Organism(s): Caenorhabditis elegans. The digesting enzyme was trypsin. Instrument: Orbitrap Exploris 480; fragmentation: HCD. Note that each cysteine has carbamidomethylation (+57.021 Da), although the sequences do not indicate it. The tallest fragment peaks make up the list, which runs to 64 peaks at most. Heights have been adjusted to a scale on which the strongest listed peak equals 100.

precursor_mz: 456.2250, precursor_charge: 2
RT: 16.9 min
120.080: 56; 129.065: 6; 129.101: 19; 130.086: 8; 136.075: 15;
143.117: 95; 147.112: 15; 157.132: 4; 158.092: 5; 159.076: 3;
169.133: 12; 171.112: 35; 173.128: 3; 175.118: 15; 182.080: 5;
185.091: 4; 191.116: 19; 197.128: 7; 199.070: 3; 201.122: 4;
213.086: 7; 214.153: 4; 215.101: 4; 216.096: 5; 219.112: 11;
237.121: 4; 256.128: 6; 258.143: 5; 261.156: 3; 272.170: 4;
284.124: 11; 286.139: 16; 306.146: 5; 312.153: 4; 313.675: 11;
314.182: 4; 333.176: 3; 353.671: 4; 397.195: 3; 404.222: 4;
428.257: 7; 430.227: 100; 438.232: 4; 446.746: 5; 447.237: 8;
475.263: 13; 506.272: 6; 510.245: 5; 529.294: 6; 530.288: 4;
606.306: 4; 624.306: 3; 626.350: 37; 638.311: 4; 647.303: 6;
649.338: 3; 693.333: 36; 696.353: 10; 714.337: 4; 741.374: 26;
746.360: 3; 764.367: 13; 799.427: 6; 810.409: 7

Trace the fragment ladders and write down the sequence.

The precursor is at m/z 456.2250, its charge is 2+, and its neutral mass is 910.435 Da.

Reading from the C-terminal end, the y series starts at water plus a proton (19.018):
y1 175.118: +156.100 = R
y3 404.222: +229.104 = a gap consistent with Q + T
y4 475.263: +71.041 = A
y5 606.306: +131.043 = M
y6 693.333: +87.027 = S
y7 764.367: +71.034 = A
Mass difference, last y ion to MH+: 147.08 = F

b ions read from the N-terminal end; the starting point is a proton (1.007):
b2 219.112: +218.105 = a gap consistent with A + F
b3 306.146: +87.034 = S

What the steps support is FASMA<229.104>R; they leave the rest open.

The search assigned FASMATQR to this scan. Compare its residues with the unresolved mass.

TQ accounts for the 229.104 gap (calc. 229.106).
Total: 910.433 Da calculated, 910.435 Da from the precursor.

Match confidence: 99%
Marked peaks: y1 175.118; y3 404.222; y4 475.263; y5 606.306; y6 693.333; y7 764.367; b2 219.112; b3 306.146; y1-NH3 158.092; y7-H2O 746.360; a2 191.116; Imm-F 120.080